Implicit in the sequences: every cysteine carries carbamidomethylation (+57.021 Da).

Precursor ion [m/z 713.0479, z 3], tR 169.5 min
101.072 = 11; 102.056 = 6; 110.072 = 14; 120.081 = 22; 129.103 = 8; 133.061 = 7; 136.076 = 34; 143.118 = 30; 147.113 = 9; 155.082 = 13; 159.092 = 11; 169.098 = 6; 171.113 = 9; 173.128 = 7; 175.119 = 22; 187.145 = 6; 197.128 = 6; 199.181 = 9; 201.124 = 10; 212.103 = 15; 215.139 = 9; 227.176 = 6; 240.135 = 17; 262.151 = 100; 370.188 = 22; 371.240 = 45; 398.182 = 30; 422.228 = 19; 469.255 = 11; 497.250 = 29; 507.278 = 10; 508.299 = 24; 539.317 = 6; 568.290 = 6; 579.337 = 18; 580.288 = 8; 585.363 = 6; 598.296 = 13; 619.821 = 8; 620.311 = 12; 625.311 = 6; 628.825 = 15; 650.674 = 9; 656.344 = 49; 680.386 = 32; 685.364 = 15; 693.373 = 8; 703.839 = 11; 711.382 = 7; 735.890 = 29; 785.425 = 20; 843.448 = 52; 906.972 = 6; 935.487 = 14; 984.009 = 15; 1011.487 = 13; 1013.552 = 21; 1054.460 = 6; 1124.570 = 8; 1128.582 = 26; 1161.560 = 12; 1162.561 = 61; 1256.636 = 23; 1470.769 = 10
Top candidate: GLPGGWVTIQDGIYTAHPVR
Match confidence: 99%
Modified residues: none
Calculated mass: 2136.1116 Da
Mass error: +4.8 ppm
Intensity explained: 66%
Species: Homo sapiens
Neutral mass: 2136.122 Da
Peak assignments:
| m/z | ion |
|---|---|
| 175.119 | y1 +R |
| 371.240 | y3 +PV |
| 508.299 | y4 +H |
| 579.337 | y5 +A |
| 680.386 | y6 +T |
| 843.448 | y7 +Y |
| 422.228 | y7²⁺ |
| 1013.552 | y9 +GI |
| 507.278 | y9²⁺ |
| 1128.582 | y10 +D |
| 1256.636 | y11 +Q |
| 628.825 | y11²⁺ |
| 685.364 | y12²⁺ +I |
| 1470.769 | y13 +T |
| 735.890 | y13²⁺ |
| 785.425 | y14²⁺ +V |
| 906.972 | y16²⁺ +GW |
| 935.487 | y17²⁺ +G |
| 984.009 | y18²⁺ +P |
| 656.344 | y18³⁺ |
| 171.113 | b2 +GL |
| 568.290 | b6 |
| 1124.570 | b11 |
| 619.821 | y11-H2O²⁺ |
| 620.311 | y11-NH3²⁺ |
| 143.118 | a2 |
| 155.082 | int(PG) |
| 173.128 | int(VT-CO) |
| 187.145 | int(TI-CO) |
| 197.128 | int(PV) |
| 201.124 | int(VT) |
| 212.103 | int(PGG) |
| 215.139 | int(TI) |
| 398.182 | int(PGGW) |
| 497.250 | int(PGGWV) |
| 598.296 | int(PGGWVT) |
| 101.072 | Q immonium |
| 110.072 | H immonium |
| 136.076 | Y immonium |
| 159.092 | W immonium |

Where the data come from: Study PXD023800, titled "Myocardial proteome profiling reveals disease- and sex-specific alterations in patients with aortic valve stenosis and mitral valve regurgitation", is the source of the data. organism=Homo sapiens. Recorded for this sample: run type: pooled QC; method: Q Exactive HF-X, label-free data-dependent acquisition, unfractionated. Peptides were produced with trypsin as the protease. Peptide fragmentation: HCD.